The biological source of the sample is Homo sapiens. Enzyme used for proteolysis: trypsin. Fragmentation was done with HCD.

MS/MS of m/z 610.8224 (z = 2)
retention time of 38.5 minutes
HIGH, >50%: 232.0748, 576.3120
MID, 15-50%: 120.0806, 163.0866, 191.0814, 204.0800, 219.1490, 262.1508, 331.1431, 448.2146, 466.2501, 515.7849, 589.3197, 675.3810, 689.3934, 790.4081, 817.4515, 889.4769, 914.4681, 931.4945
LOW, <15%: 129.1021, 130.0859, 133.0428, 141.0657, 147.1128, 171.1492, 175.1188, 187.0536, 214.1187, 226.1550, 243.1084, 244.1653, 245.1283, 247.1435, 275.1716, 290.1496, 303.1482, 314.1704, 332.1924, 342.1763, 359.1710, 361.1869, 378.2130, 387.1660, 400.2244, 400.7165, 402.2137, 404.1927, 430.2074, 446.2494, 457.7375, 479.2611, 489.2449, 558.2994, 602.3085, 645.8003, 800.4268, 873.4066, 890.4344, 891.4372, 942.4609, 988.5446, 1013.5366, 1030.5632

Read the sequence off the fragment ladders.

Charge 2+ and m/z 610.8224 put the neutral mass of the precursor at 1219.630 Da.

y ions, from the C-terminus, starting at water plus a proton (19.018):
y1 175.1188: +156.1010 = R
y2 262.1508: +87.0320 = S
y 448.2146: +186.0638 = tentatively W, or A + D, or E + G, order unknown
y 576.3120: +128.0974 = K
y 689.3934: +113.0814 = L/I
y 817.4515: +128.0581 = Q
y 931.4945: +114.0430 = N
y 1030.5632: +99.0687 = V
Subtract the last y ion from the whole peptide (MH+): 190.07 = F with the terminal +43.01

Reading from the N-terminal end, the b series starts at a proton (1.007):
b1 191.0814: +190.0741 = F with the terminal +43.01
b2 290.1496: +99.0682 = V
b3 404.1927: +114.0431 = N

Sequence with mass gaps: (+43.01)-FVNQLK(186.0638 Da)SR. Leu and Ile weigh the same, so both are written L.

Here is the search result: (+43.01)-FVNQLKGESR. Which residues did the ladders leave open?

GE weighs 186.064, for the gap of 186.0638.
The peptide's calculated mass is 1219.631 Da.

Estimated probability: 0.99
Interpreted peaks: {"Imm-F": 120.0806, "a1": 163.0866, "y1": 175.1188, "b1": 191.0814, "int(VN)": 214.1187, "int(NQ)": 243.1084, "y2": 262.1508, "b2": 290.1496, "int(VNQ)": 342.1763, "b6-H2O 2+": 378.2130, "b3-NH3": 387.1660, "y7-H2O 2+": 400.2244, "y7-NH3 2+": 400.7165, "b3": 404.1927, "y4-H2O": 430.2074, "y4": 448.2146, "y8-NH3 2+": 457.7375, "y8 2+": 466.2501, "y9 2+": 515.7849, "y5-H2O": 558.2994, "y5": 576.3120, "parent-NH3 2+": 602.3085, "y6": 689.3934, "y7-NH3": 800.4268, "y7": 817.4515, "y8-NH3": 914.4681, "y8": 931.4945, "b8-NH3": 942.4609, "y9-NH3": 1013.5366, "y9": 1030.5632}